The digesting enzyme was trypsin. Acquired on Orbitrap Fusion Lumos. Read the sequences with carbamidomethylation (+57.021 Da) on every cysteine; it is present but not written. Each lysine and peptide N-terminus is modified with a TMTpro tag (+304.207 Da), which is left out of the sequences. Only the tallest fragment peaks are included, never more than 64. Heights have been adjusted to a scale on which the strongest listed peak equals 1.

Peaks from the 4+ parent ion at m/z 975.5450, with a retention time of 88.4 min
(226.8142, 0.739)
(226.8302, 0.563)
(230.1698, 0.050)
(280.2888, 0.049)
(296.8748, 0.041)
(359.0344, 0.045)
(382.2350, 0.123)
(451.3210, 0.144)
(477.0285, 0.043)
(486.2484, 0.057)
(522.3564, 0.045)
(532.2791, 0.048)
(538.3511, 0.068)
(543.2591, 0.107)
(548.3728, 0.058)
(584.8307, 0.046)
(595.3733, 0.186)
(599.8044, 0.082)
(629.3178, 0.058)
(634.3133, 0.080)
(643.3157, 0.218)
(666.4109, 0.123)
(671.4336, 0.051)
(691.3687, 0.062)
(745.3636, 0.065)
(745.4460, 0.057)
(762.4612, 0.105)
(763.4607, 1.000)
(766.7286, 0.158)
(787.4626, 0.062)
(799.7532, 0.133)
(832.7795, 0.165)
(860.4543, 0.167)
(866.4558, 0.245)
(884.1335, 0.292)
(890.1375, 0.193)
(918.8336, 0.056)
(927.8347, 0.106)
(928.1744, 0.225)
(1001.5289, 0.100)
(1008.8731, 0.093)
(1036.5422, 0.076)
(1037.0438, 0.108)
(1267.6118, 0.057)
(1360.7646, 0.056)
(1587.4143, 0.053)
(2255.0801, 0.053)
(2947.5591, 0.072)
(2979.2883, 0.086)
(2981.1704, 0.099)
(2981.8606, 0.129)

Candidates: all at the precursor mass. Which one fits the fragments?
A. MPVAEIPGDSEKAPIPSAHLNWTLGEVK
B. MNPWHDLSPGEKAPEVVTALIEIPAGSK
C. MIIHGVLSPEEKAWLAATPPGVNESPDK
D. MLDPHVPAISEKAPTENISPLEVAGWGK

MNPWHDLSPGEKAPEVVTALIEIPAGSK, listed as B. Matched b and y ion counts: 1 for A, 17 for B, 1 for C and 1 for D.

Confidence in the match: high, 99%
Ion assignments: y5 2+ = 382.2350 | y1 = 451.3210 | b2-H2O = 532.2791 | y2 = 538.3511 | b6 2+ = 543.2591 | y3 = 595.3733 | b7 2+ = 599.8044 | b8-H2O 2+ = 634.3133 | b8 2+ = 643.3157 | y4 = 666.4109 | b13 3+ = 691.3687 | y5-H2O = 745.4460 | y5 = 763.4607 | b15 3+ = 766.7286 | internal PGEKA = 787.4626 | b16 3+ = 799.7532 | b17 3+ = 832.7795 | b18 3+ = 866.4558 | b19 3+ = 890.1375 | b20 3+ = 927.8347 | b20 3+ isotope = 928.1744 | b13 2+ = 1036.5422 | b13 2+ isotope = 1037.0438 | b8-H2O = 1267.6118